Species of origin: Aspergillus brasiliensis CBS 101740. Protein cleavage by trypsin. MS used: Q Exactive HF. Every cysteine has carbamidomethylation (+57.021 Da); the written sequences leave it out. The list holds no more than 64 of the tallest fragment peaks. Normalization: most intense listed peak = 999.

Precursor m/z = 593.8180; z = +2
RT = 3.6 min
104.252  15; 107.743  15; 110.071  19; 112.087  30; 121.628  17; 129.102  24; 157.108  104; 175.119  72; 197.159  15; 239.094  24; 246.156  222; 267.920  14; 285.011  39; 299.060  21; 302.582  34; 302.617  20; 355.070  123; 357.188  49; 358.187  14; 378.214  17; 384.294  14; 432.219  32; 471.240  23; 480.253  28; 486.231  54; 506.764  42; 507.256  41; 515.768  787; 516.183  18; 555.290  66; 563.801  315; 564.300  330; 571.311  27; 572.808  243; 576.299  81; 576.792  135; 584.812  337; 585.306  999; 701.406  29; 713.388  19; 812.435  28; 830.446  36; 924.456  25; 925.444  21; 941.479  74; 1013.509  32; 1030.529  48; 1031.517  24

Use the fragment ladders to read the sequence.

The precursor, m/z 593.8180 with charge state 2+, has neutral mass 1185.621 Da.

y fragments, read from the C-terminus, starting with one water and one proton (19.018):
y1 175.119: +156.101 = R
y2 246.156: +71.037 = A
y 432.219: +186.063 = a gap that fits W, or A + D, or E + G (order open)
y 701.406: +269.187 = a gap that fits L/I + R (order open)
y 830.446: +129.040 = E
y 1030.529: +200.083 = a gap that fits A + E (order open)
Final y -> MH+: 156.10 = R

The b series is read from the N-terminus and starts from a proton (1.007):
b 357.188: +356.181 = a gap of unknown composition
b 486.231: +129.043 = E
b 812.435: +326.204 = a gap of unknown composition
b 941.479: +129.044 = E
What is left from the last b ion to MH+ less water: 227.14 = a gap that fits A + R, or L/I + N, or Q + V (order open)

b 812.435 plus y 432.219 differs from the neutral mass plus two protons by 57.02 = G

From these steps alone: R<gap 200.083>E<gap 269.187>GEAR.

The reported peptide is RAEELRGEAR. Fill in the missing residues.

Gap 200.083 -> AE (200.080)
Gap 269.187 -> LR (269.185)
The whole peptide comes to 1185.621 Da, against 1185.621 measured.

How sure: secure
Peak assignments: y1 at 175.119; y2 at 246.156; y4 at 432.219; y6 at 701.406; y7 at 830.446; y8(2+) at 480.253; y9 at 1030.529; y9(2+) at 515.768; b3 at 357.188; b4 at 486.231; b6(2+) at 378.214; b7 at 812.435; b8 at 941.479; b8(2+) at 471.240; b9(2+) at 506.764; y1-H2O at 157.108; y9-NH3 at 1013.509; y9-NH3(2+) at 507.256; b8-NH3 at 924.456; precursor-H2O(2+) at 584.812; precursor-NH3(2+) at 585.306; imm R-NH3 at 112.087